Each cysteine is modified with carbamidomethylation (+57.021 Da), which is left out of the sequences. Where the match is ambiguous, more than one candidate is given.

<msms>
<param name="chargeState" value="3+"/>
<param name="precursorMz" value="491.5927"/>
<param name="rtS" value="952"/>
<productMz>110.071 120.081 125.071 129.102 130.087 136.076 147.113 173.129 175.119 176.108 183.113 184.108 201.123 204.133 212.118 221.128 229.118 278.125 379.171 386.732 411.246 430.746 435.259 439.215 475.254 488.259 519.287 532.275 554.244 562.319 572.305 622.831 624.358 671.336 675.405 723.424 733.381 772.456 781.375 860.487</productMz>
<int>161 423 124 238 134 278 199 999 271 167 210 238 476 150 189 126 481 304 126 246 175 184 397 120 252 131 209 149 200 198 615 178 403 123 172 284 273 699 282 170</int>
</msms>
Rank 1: LDTPADHVNVHVR (confident, 99%)
Mass error: +2.1 ppm
Explained intensity: 34%
Neutral mass: 1471.756 Da
Residues the ladder does not order: L1-D2, P4-A5, N9-V10, H11-V12
Annotated peaks: H immonium at 110.07, y1 at 175.12, a2 at 201.12, b2 at 229.12, y3 at 411.25, y7++ at 430.75, y8++ at 488.26, y10++ at 572.31, y11++ at 622.83, y5 at 624.36, y12-H2O++ at 671.34, y6 at 723.42, y7 at 860.49

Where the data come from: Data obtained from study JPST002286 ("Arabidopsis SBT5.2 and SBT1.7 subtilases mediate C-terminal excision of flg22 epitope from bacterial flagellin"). Sample details: organism: Arabidopsis thaliana; strain: Columbia; material: native 2D gel piece of submerged culture medium; genotype: wild type; medium: B5 liquid medium with 1% sucrose; extract: in-gel Lys-C/trypsin digest. The protease used was trypsin. These are HCD spectra acquired on Q Exactive.